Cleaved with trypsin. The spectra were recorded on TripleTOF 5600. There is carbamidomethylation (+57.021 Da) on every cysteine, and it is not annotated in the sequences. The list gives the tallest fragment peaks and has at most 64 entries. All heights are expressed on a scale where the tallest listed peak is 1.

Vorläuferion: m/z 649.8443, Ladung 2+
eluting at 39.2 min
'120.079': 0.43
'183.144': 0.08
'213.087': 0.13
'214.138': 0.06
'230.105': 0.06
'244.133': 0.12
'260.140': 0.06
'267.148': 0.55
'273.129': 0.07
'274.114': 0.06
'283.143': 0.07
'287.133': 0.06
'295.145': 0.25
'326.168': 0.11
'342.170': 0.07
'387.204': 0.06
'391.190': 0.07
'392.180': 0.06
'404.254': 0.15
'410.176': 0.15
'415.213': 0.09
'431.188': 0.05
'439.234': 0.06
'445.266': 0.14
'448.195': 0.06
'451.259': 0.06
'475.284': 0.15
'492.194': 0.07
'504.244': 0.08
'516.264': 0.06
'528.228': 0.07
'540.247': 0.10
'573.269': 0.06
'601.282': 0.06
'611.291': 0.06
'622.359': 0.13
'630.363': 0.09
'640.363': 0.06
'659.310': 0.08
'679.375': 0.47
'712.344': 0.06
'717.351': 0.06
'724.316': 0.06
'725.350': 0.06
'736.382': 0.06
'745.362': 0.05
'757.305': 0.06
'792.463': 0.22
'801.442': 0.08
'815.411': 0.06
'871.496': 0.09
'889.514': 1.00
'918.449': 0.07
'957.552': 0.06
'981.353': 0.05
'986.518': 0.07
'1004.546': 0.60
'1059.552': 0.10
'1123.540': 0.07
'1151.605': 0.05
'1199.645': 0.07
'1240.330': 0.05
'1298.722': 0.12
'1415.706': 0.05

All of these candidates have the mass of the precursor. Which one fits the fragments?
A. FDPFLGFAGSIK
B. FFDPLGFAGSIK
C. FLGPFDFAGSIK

Answer: B
Ion matches (b and y): 6 for A, 11 for B and 4 for C.

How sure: 0.99
Peak identities:
- 120.079: imm. F
- 213.087: int(DP)
- 267.148: a2+
- 295.145: b2+
- 404.254: y4+
- 410.176: b3+
- 445.266: y9++
- 475.284: y5+
- 622.359: y6+
- 659.310: b6-H2O+
- 679.375: y7+
- 792.463: y8+
- 871.496: y9-H2O+
- 889.514: y9+
- 986.518: y10-H2O+
- 1004.546: y10+
- 1151.605: y11+